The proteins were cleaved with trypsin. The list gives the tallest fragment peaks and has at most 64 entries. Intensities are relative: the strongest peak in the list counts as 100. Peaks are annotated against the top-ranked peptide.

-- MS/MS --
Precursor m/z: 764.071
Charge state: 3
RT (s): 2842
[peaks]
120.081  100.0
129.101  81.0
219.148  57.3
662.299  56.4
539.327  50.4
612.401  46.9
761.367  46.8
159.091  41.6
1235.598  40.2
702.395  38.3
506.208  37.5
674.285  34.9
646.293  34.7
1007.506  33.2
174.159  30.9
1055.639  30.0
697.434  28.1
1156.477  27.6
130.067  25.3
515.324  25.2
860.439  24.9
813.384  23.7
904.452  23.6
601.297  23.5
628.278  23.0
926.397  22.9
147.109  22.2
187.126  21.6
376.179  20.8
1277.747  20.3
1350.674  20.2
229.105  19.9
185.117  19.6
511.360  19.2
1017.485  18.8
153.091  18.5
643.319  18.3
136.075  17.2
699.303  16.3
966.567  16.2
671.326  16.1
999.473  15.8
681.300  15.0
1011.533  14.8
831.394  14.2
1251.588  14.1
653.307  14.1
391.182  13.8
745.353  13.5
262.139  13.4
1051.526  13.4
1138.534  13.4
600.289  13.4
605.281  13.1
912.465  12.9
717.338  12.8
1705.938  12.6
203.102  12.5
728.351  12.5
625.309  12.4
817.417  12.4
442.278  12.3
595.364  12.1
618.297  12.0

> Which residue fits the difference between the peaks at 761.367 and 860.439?
Between the peaks lies a gap of 99.072, matching valine (V), for which the residue mass is 99.068.

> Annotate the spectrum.
262.14: y2
391.18: y3
506.21: y4
605.28: y5
662.30: y6
761.37: y7
860.44: y8
1007.51: y9
1138.53: y10
1235.60: y11
618.30: y11²⁺
612.40: b6
129.10: y1-H2O
831.39: y16-NH3²⁺
966.57: b10-H2O
120.08: immonium F

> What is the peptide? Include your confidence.
KVVITAPSSTAPMFVVGVN[+0.9840]EDK, 0.98

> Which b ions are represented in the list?
b6.

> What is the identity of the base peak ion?
The peak at m/z 120.081 belongs to immonium F, i.e. the immonium ion of phenylalanine.